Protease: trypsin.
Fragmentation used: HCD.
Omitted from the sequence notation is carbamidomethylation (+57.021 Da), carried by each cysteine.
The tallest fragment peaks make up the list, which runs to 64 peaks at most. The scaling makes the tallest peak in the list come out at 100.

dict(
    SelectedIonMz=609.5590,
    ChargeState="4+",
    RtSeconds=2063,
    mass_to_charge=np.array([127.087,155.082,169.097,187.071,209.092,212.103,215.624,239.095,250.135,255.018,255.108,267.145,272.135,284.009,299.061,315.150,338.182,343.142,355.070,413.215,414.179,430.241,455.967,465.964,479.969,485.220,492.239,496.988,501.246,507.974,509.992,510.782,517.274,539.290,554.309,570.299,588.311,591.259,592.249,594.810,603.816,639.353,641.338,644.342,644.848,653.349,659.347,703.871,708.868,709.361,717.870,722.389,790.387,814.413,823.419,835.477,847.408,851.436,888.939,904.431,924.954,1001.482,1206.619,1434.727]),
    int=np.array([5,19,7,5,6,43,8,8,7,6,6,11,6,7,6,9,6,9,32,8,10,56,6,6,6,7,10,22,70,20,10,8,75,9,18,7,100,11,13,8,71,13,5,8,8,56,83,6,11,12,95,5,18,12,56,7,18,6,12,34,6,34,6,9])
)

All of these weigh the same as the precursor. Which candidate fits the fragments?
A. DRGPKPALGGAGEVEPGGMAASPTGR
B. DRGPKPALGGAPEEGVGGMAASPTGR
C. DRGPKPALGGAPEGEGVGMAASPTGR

Answer: A

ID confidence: 99%
Peak assignments: {"int. GP-CO": 127.087, "int. GP": 155.082, "int. PA": 169.097, "int. GE": 187.071, "int. PGG": 212.103, "y(4)++": 215.624, "y(5)-H2O++": 250.135, "b(2)-NH3+": 255.108, "b(2)+": 272.135, "int. PGGM": 343.142, "y(4)-NH3+": 413.215, "int. PGGMA": 414.179, "y(4)+": 430.241, "int. PGGMAA": 485.220, "y(11)-H2O++": 492.239, "y(11)++": 501.246, "b(11)++": 510.782, "y(5)+": 517.274, "b(12)++": 539.290, "b(5)+": 554.309, "y(6)-H2O+": 570.299, "y(6)+": 588.311, "b(13)-H2O++": 594.810, "b(13)++": 603.816, "y(7)-H2O+": 641.338, "b(14)-H2O++": 644.342, "b(14)-H2O++ M+1": 644.848, "b(14)++": 653.349, "y(7)+": 659.347, "b(15)-H2O++": 708.868, "b(15)-NH3++": 709.361, "b(15)++": 717.870, "b(7)+": 722.389, "y(8)+": 790.387, "b(18)-H2O++": 814.413, "b(18)++": 823.419, "b(8)+": 835.477, "y(9)+": 847.408, "b(19)++": 888.939, "y(10)+": 904.431, "y(11)+": 1001.482, "b(13)+": 1206.619, "b(15)+": 1434.727}